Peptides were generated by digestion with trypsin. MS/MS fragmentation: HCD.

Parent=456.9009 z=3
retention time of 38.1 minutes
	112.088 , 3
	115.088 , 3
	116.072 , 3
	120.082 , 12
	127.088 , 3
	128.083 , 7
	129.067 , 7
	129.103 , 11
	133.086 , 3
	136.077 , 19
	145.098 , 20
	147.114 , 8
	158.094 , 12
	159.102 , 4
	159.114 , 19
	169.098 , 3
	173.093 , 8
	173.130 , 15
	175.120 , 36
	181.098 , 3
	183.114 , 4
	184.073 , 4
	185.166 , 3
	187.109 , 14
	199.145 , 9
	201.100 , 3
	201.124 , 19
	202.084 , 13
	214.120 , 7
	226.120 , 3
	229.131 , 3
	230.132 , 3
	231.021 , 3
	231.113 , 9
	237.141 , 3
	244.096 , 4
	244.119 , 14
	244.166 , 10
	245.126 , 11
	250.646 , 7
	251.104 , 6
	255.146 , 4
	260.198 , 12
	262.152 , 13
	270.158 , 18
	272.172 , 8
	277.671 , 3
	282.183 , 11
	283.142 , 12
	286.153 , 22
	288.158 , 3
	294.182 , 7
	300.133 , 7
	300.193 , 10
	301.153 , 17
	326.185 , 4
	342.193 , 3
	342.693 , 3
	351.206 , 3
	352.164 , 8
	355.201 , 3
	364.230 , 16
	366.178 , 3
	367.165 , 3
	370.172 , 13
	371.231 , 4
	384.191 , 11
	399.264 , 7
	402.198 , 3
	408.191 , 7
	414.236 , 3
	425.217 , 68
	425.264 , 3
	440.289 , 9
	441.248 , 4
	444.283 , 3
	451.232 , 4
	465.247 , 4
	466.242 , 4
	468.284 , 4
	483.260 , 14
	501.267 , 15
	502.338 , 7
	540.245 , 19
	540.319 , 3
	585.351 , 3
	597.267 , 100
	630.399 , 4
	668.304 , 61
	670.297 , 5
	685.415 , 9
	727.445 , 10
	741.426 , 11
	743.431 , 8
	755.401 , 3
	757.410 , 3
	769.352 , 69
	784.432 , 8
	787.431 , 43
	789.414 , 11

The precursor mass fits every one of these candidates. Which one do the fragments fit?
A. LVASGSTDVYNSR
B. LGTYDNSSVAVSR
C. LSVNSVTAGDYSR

LSVNSVTAGDYSR, candidate C. The b and y ion matches total 3 for A, 2 for B and 11 for C.

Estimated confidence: 0.99
Peak labels:
immonium R-NH3	112.09
int AG	129.07
immonium Y	136.08
int TA-CO	145.10
y1-NH3	158.09
int SV-CO	159.11
int SV-H2O	169.10
int TA	173.09
a2	173.13
y1	175.12
b2-H2O	183.11
int NS-H2O	184.07
int SV	187.11
b2	201.12
int NS	202.08
int VN	214.12
int AGD	244.10
y2-NH3	245.13
int YS	251.10
y2	262.15
b3-H2O	282.18
int SVN-H2O	283.14
int SVT	288.16
b3	300.19
int SVN	301.15
int NSVT	402.20
y3-NH3	408.19
b4	414.24
y3	425.22
b5-H2O	483.26
b5	501.27
y4	540.25
y5	597.27
y6	668.30
b8-NH3	755.40
y7	769.35